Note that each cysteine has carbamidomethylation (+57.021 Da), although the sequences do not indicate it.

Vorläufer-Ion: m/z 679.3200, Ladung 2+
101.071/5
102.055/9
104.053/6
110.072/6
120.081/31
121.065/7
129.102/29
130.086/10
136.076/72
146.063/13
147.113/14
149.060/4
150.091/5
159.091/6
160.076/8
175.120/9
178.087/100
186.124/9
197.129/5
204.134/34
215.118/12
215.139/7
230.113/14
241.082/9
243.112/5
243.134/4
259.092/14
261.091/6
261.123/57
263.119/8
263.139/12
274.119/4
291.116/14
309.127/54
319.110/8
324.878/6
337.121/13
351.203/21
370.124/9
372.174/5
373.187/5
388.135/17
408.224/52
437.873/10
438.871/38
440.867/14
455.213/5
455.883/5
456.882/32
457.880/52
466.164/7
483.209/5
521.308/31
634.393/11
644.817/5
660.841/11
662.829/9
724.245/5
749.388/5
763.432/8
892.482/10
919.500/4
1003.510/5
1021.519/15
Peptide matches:
- [Acetyl]-YMEEEILGFGK: 99%
Elemental formula: C62H92N12O20S
Precursor mass error: -1.3 ppm
Matched intensity: 61%
Bonds covered: 9 of 10
From protein: Acrosin-binding protein (ACRBP, Q8NEB7)
Position in protein: 348-358
Organism: Homo sapiens
Precursor neutral mass: 1356.625 Da
Order not fixed by the main ion series: Y1-M2
Peaks accounted for: 178.09: a1; 136.08: imm. Y; 309.13: a2; 408.22: y4; 204.13: y2; 521.31: y5; 120.08: imm. F; 129.10: y1-H2O; 351.20: y3; 388.14: int(EEE); 1021.52: y9; 147.11: y1; 259.09: int(EE); 337.12: b2; 634.39: y6; 892.48: y8; 130.09: y1-NH3; 102.06: imm. E; 241.08: int(EE-H2O); 186.12: y2-H2O; 370.12: int(EEE-H2O); 763.43: y7; 319.11: b2-H2O; 466.16: b3; 215.14: int(EI-CO); 104.05: imm. M; 261.09: int(ME); 1003.51: y9-H2O; 724.25: b5; 372.17: int(EEI); 243.13: int(EI)

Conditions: Sample origin: Homo sapiens. Sample details: material: ejaculated spermatozoa. The proteins were cleaved with trypsin. Fragmentation method: HCD.